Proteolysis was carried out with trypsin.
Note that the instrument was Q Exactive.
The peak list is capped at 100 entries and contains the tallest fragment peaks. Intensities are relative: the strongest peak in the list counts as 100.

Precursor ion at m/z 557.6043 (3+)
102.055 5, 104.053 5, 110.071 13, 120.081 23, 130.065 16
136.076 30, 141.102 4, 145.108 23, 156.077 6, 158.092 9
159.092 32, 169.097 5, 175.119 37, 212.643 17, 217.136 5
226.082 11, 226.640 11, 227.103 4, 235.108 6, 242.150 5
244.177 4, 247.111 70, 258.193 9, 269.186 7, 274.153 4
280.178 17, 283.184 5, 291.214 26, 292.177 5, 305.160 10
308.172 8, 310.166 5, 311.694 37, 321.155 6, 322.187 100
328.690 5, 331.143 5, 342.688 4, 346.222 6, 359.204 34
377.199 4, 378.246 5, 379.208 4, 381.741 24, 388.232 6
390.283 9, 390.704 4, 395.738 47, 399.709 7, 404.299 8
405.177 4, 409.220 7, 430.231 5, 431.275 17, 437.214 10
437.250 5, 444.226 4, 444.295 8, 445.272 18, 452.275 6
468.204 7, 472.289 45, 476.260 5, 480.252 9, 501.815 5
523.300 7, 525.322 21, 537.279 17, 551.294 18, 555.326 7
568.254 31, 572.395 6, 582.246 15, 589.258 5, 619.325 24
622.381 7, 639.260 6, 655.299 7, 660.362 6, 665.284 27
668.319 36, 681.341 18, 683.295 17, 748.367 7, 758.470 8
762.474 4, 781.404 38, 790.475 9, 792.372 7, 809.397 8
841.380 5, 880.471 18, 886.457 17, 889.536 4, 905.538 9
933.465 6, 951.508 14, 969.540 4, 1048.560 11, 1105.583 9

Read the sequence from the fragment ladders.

The precursor at m/z 557.6043 with charge 3+ has a neutral mass of 1669.791 Da.

y series read C-terminus first; origin at water plus a proton (19.018):
y1 175.119: +156.101 = R
y2 322.187: +147.068 = F
y3 437.214: +115.027 = D
y4 568.254: +131.040 = M
y5 681.341: +113.087 = L/I
y6 809.397: +128.056 = Q
MH+ - last y ion: 861.40 = a gap, left open

Series: b; read from: N-terminus; start: a proton (1.007):
b1 244.177: +243.170 = V with the terminal +144.10
b2 359.204: +115.027 = D
b3 472.289: +113.085 = L/I
b4 619.325: +147.036 = M(+15.99)
b5 748.367: +129.042 = E

The complement of y 809.397 lies 114.04 from b 748.367: N

Matched peptide: (+144.10)-VDIM(+15.99)ENQIMDFR. Calculated mass: 1669.793 Da. These steps cannot tell L from I.

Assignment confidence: confident, 99%
Ions assigned: 322.187 y2, 472.289 b3, 175.119 y1, 359.204 b2, 568.254 y4, 619.325 b4, 120.081 immonium F, 145.108 tag ion, 681.341 y5, 437.214 y3, 305.160 y2-NH3, 158.092 y1-NH3, 444.295 a3, 809.397 y6, 748.367 b5, 555.326 b4-CH4SO, 792.372 y6-NH3, 102.055 immonium E, 104.053 immonium M, 244.177 b1